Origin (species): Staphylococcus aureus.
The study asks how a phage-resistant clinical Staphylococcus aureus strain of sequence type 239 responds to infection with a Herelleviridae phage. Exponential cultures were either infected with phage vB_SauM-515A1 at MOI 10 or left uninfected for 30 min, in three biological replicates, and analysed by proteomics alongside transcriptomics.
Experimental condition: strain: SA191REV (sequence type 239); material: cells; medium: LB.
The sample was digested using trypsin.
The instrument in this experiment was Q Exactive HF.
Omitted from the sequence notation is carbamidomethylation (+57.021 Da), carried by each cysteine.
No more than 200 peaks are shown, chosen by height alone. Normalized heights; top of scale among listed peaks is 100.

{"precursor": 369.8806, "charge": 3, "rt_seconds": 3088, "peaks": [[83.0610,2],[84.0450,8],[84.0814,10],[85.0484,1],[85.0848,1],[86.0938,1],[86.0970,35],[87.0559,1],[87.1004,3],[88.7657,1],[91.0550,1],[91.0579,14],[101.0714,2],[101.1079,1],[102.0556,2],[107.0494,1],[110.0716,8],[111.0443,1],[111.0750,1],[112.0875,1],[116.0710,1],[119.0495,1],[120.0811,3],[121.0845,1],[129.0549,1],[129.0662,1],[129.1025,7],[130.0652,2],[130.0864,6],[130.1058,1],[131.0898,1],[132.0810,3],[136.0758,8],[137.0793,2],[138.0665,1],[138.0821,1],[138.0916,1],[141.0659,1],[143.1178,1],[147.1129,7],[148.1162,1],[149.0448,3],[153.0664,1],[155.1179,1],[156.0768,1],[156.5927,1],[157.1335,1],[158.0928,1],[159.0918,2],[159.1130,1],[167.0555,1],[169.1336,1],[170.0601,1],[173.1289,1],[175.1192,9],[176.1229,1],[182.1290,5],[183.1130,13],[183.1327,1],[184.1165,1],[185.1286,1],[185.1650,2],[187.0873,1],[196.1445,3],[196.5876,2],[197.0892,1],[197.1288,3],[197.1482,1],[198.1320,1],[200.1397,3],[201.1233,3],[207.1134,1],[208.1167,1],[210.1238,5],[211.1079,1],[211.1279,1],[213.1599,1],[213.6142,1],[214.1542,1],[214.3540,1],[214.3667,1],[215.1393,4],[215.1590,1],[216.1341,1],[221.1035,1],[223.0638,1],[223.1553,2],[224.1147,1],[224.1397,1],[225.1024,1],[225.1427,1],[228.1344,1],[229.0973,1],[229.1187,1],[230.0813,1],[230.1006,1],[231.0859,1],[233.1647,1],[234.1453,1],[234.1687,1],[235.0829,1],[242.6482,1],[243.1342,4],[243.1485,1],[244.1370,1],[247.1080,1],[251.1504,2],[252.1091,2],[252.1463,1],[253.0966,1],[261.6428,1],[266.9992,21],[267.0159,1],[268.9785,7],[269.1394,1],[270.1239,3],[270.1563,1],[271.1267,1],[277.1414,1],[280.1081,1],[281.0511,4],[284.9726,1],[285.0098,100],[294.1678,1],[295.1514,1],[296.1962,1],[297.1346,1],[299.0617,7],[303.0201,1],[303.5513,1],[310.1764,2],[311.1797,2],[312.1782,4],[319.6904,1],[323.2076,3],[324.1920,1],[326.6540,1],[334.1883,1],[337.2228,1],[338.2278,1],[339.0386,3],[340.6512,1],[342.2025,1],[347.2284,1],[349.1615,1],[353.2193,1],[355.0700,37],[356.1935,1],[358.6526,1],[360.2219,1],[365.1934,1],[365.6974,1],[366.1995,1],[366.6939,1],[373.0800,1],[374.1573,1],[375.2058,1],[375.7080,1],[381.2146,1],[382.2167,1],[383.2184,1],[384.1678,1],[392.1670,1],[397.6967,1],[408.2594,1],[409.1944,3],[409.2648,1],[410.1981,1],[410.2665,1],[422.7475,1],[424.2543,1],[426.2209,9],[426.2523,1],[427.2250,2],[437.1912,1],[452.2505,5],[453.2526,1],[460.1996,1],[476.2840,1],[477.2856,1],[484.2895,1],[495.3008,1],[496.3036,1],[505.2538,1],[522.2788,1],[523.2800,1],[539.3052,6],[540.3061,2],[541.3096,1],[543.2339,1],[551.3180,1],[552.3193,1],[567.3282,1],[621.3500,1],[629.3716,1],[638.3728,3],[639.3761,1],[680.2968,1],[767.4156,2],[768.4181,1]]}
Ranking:
1) QVLEVINHR 99%
PTMs: none | Calculated mass: 1106.6196 Da | Intensity explained: 27% | Cleavages seen: 7 of 8 | Measured neutral mass: 1106.620 Da | Residues whose order the peaks leave open: Q1-V2
Annotated peaks: 84.05: immonium E-H2O, 85.05: immonium E-H2O M+1, 86.10: immonium L/I, 87.06: immonium N, 87.10: immonium L/I M+1, 101.07: a1+, 102.06: immonium E, 110.07: immonium H, 111.08: immonium H M+1, 112.09: immonium R-NH3, 156.59: y2++, 158.09: y1-NH3+, 175.12: y1+, 176.12: y1+ M+1, 200.14: a2+, 210.12: b2-H2O+, 211.11: b2-NH3+, 211.13: b2-H2O+ M+1, 213.61: y3++, 228.13: b2+, 261.64: y4-NH3++, 270.16: y4++, 294.17: y2-H2O+, 295.15: y2-NH3+, 311.18: y5-NH3++, 312.18: y2+, 319.69: y5++, 323.21: b3-H2O+, 324.19: b3-NH3+, 342.20: internal VLE, 365.19: internal INH, 375.21: y6-H2O++, 375.71: y6-H2O++ M+1, 409.19: y3-NH3+, 410.20: y3-NH3+ M+1, 426.22: y3+, 427.23: y3+ M+1, 452.25: b4-H2O+, 453.25: b4-H2O+ M+1, 522.28: y4-NH3+, 523.28: y4-NH3+ M+1, 539.31: y4+, 540.31: y4+ M+1, 541.31: y4+ M+2, 551.32: b5-H2O+, 552.32: b5-H2O+ M+1, 621.35: y5-NH3+, 638.37: y5+, 639.38: y5+ M+1, 767.42: y6+, 768.42: y6+ M+1